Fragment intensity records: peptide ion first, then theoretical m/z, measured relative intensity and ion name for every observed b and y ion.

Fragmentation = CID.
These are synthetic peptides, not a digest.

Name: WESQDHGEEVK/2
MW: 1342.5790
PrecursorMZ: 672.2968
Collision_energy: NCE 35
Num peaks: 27
246.181 28 y2
281.148 1 y5++
316.129 19 b2
349.677 1 y6++
375.224 10 y3
403.161 8 b3
407.190 1 y7++
471.220 1 y8++
485.188 1 b8++
504.266 5 y4
514.736 100 y9++
531.220 4 b4
549.710 3 b9++
561.288 29 y5
579.257 22 y10++
599.244 6 b10++
646.247 35 b5
698.347 53 y6
783.306 28 b6
813.374 39 y7
840.327 5 b7
941.432 9 y8
969.370 17 b8
1028.464 65 y9
1098.412 56 b9
1157.507 5 y10
1197.481 36 b10

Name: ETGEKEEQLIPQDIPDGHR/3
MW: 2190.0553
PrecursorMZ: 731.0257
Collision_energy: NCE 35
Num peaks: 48
231.098 1 b2
273.132 1 b5++
288.119 1 b3
291.143 1 y5++
312.178 1 y2
347.685 1 y6++
369.199 5 y3
402.175 1 b7++
405.199 1 y7++
417.162 1 b4
466.204 2 b8++
469.228 1 y8++
484.226 1 y4
517.754 100 y9++
522.746 14 b9++
545.257 2 b5
574.296 5 y10++
579.288 7 b10++
581.279 20 y5
627.814 1 b11++
630.838 1 y11++
674.299 2 b6
694.363 6 y6
749.357 2 b13++
759.389 1 y13++
803.342 1 b7
805.899 4 b14++
809.390 9 y7
823.910 1 y14++
854.425 1 b15++
887.958 1 y15++
911.939 2 b16++
931.400 5 b8
937.449 3 y8
940.450 1 b17++
952.479 1 y16++
980.990 1 y17++
1008.979 2 b18++
1031.514 1 y18++
1034.501 61 y9
1044.484 14 b9
1147.585 1 y10
1157.568 35 b10
1254.621 1 b11
1260.670 1 y11
1382.680 1 b12
1497.707 1 b13
1610.791 1 b14

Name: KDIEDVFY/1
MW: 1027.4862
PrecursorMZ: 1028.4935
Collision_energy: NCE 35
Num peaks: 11
329.150 1 y2
357.213 3 b3
428.218 1 y3
486.256 9 b4
543.245 1 y4
601.283 21 b5
672.288 9 y5
700.351 74 b6
785.372 2 y6
847.420 100 b7
900.399 1 y7

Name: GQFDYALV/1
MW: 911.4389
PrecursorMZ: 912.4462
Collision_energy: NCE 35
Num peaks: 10
302.207 1 y3
333.156 1 b3
448.183 2 b4
465.271 2 y4
580.298 1 y5
611.246 9 b5
682.283 27 b6
727.366 5 y6
795.367 100 b7
855.425 1 y7